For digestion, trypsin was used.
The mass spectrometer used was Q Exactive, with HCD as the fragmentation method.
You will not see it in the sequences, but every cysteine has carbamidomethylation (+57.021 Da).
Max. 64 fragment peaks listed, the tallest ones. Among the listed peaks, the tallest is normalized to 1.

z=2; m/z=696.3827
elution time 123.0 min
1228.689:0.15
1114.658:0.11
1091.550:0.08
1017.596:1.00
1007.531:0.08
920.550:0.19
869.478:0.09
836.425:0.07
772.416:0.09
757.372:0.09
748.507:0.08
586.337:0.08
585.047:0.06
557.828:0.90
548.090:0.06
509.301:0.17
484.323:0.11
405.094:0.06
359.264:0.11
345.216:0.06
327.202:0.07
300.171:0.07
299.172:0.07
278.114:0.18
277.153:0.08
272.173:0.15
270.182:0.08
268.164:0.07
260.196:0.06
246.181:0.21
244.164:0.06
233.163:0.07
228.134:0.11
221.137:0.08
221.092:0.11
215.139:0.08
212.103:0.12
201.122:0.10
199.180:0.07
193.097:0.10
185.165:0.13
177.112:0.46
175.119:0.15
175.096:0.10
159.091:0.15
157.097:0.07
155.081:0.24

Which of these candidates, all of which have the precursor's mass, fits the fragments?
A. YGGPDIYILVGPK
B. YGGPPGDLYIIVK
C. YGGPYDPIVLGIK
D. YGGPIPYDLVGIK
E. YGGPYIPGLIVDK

YGGPPGDLYIIVK, listed as B. Compare the matched b and y ions: 9 for A, 11 for B, 9 for C, 9 for D and 8 for E.

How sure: near certain, 99%
Annotation: [(155.081, "internal GP"), (193.097, "a(2)"), (212.103, "internal GGP"), (221.092, "b(2)"), (246.181, "y(2)"), (277.153, "internal LY"), (278.114, "b(3)"), (359.264, "y(3)"), (509.301, "y(9)²⁺"), (557.828, "y(10)²⁺"), (586.337, "y(11)²⁺"), (920.550, "y(8)"), (1017.596, "y(9)"), (1114.658, "y(10)"), (1228.689, "y(12)")]